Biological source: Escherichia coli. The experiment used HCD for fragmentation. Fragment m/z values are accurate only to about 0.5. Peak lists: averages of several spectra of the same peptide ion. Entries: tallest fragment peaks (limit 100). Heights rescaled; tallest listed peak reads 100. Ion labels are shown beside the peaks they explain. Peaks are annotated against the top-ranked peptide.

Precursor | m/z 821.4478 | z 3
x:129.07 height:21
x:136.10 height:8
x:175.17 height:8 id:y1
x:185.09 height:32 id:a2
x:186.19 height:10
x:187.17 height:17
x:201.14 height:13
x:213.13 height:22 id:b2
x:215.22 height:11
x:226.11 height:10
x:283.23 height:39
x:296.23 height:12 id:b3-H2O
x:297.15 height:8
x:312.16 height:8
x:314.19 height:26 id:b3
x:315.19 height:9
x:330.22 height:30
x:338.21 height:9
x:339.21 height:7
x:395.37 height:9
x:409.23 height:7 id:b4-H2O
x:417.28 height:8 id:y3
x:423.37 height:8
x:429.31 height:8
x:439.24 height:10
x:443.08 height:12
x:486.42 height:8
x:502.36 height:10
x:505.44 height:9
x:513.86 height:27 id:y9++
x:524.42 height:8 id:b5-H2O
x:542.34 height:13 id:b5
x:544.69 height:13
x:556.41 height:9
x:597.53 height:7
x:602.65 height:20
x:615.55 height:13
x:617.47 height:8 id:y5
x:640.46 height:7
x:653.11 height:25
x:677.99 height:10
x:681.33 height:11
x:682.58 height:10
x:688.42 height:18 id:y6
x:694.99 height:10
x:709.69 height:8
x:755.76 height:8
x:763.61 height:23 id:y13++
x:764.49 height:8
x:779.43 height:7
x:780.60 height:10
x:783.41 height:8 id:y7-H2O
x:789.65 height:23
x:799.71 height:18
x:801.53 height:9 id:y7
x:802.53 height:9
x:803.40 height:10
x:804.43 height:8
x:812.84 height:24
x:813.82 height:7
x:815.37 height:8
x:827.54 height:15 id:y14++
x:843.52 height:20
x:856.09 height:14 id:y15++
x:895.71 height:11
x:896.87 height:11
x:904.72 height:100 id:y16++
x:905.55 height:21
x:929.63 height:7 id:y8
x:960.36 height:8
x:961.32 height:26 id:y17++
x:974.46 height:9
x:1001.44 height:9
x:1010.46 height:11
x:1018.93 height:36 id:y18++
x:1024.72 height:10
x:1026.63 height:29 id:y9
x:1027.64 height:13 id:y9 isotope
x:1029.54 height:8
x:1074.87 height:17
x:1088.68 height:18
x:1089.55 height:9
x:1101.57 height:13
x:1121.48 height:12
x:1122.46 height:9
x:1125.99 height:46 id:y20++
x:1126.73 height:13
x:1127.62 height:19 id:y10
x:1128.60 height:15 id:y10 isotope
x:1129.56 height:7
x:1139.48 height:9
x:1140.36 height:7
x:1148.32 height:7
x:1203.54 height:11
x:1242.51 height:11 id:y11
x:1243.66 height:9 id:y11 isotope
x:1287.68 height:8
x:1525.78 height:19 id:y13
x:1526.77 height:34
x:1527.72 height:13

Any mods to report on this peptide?
Nope.

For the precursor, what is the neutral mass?
A neutral mass of 2461.322 Da follows from (m/z − 1.00728) × 3.

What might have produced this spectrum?
IVTLDIPGKPWDTPQLAAELER - 99%